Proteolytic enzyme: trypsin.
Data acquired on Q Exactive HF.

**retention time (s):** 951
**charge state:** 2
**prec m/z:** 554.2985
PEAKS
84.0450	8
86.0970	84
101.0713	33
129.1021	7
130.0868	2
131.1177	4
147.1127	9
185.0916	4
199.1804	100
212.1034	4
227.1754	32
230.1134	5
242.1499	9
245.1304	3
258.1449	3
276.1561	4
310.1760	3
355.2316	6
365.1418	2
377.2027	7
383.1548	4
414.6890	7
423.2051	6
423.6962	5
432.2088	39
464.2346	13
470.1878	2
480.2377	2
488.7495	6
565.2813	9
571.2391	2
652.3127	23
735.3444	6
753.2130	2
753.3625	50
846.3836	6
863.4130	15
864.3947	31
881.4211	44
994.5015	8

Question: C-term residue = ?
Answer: That is lysine (K).

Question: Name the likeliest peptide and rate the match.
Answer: LLQTSTSTEK (0.99)

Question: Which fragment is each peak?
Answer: 84.0450 immonium E-H2O; 86.0970 immonium L/I; 101.0713 immonium Q; 129.1021 y_1-H2O+; 130.0868 y_1-NH3+; 147.1127 y_1+; 199.1804 a_2+; 212.1034 QT-H2O internal; 227.1754 b_2+; 230.1134 QT internal; 242.1499 LQ internal; 258.1449 y_2-H2O+; 276.1561 y_2+; 355.2316 b_3+; 377.2027 y_3+; 432.2088 y_8-H2O++; 464.2346 y_4+; 488.7495 y_9-H2O++; 565.2813 y_5+; 652.3127 y_6+; 735.3444 y_7-H2O+; 753.3625 y_7+; 863.4130 y_8-H2O+; 864.3947 y_8-NH3+; 881.4211 y_8+; 994.5015 y_9+

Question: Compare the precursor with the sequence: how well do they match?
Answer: The deviation from the calculated m/z of 554.2982 is +0.5 ppm.

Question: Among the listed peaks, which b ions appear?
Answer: b2 and b3.

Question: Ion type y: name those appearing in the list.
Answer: y1, y2, y3, y4, y5, y6, y7, y8 and y9.

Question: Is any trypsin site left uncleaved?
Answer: Zero missed sites.